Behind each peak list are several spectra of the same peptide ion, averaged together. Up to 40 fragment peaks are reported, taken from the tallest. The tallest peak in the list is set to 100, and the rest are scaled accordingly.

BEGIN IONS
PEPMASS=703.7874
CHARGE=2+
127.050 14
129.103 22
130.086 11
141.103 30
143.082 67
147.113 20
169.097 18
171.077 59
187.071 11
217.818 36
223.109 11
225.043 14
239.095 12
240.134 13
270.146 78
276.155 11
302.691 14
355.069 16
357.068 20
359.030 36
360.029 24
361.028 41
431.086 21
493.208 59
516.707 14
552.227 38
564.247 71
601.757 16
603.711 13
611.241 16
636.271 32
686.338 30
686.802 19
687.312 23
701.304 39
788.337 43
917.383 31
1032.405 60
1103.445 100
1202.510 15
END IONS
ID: TCVADESHAGC(cam)EK
Certainty: confident
Monoisotopic mass: 1405.5602 Da; Bonds covered: 10 of 12
Ion assignments: 147.113 is y1 | 276.155 is y2 | 493.208 is y4 | 564.247 is y5 | 701.304 is y6 | 788.337 is y7 | 917.383 is y8 | 1032.405 is y9 | 516.707 is y9^2 | 1103.445 is y10 | 552.227 is y10^2 | 1202.510 is y11 | 601.757 is y11^2 | 129.103 is y1-18 | 130.086 is y1-17 | 187.071 is int AD

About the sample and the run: Sample organism: Escherichia coli. Fragmentation | HCD.